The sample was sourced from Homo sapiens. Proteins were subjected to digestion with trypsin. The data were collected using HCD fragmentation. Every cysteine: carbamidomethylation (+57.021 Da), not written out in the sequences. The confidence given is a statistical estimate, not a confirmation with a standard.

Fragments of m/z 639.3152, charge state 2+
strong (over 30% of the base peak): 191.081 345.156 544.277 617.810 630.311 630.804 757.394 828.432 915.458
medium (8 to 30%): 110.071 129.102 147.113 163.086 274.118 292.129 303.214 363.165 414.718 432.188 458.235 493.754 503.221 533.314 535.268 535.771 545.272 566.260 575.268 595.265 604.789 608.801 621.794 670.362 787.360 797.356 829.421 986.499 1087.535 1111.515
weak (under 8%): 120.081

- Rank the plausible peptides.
  (+43.01)-FTASASHTERK
Conf.: 99%

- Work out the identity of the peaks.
  m/z 110.071: imm H
m/z 120.081: imm F
m/z 129.102: y1-H2O+
m/z 147.113: y1+
m/z 163.086: a1+
m/z 191.081: b1+
m/z 274.118: b2-H2O+
m/z 292.129: b2+
m/z 303.214: y2+
m/z 345.156: b3-H2O+
m/z 363.165: b3+
m/z 414.718: y7++
m/z 432.188: b4-H2O+
m/z 458.235: y8++
m/z 493.754: y9++
m/z 503.221: b5-H2O+
m/z 535.268: y10-H2O++
m/z 544.277: y10++
m/z 566.260: b10++
m/z 630.311: parent-H2O++
m/z 630.804: parent-NH3++
m/z 670.362: y5+
m/z 757.394: y6+
m/z 828.432: y7+
m/z 915.458: y8+
m/z 986.499: y9+

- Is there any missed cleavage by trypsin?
  1 (after R10).

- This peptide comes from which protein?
  E3 SUMO-protein ligase ZNF451 (ZNF451, Q9Y4E5), residues 833 to 843.

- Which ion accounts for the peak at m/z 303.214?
  m/z 303.214 corresponds to y2+, i.e. the last 2 residues (RK), charge 1+.